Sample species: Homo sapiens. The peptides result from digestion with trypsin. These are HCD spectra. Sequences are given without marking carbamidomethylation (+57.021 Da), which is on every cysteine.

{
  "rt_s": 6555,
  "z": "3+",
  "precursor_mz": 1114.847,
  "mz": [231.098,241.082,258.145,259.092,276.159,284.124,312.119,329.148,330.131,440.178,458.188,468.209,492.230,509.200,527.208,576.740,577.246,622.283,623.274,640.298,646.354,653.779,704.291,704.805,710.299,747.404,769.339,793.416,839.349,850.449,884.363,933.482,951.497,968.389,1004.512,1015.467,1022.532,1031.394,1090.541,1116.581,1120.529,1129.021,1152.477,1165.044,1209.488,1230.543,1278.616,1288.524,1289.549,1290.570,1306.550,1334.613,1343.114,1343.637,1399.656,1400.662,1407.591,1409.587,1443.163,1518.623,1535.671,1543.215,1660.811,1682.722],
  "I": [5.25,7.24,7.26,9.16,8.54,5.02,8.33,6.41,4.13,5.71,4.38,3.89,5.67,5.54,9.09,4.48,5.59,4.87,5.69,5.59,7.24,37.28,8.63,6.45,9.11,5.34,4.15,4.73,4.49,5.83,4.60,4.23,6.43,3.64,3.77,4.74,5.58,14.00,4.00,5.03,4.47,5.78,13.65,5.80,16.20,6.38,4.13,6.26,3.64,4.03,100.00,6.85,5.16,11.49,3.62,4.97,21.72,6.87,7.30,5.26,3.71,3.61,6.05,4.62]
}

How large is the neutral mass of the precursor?
Result 3341.519 Da; calc: (m/z − 1.00728) × 3.

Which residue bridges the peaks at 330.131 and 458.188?
The step is 128.057; glutamine (Q) has residue mass 128.059 and matches it.

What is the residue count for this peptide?
30 residues.

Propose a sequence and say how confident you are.
EEAQSLEDLAGFKELFQTPGPSEESMTDEK
How sure: 99%

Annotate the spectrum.
y12 (1306.550) | y12++ (653.779) | y13 (1407.591) | y11 (1209.488) | y10 (1152.477) | b2 (259.092) | y6 (710.299) | b5-H2O (527.208) | y13++ (704.291) | y2 (276.159) | b3-H2O (312.119) | y26++ (1443.163) | y2-H2O (258.145) | b2-H2O (241.082) | y24-NH3++ (1334.613) | int EAQ (329.148) | y12-H2O (1288.524) | b15 (1660.811) | y20++ (1129.021) | b4-H2O (440.178) | y5 (623.274) | y4 (492.230) | b6-H2O (640.298) | y10++ M+1 (577.246) | y14-NH3 (1518.623) | a2 (231.098) | y24++ (1343.114) | b13-H2O (1400.662) | b9 (1015.467) | y15 (1682.722) | b8-H2O (884.363) | y7 (839.349) | y10++ (576.740) | b4 (458.188) | b7-H2O (769.339) | b3 (330.131) | y23++ (1278.616) | b12 (1290.570) | int PGPSE (468.209) | y14 (1535.671) | y8 (968.389) | y25++ (1399.656)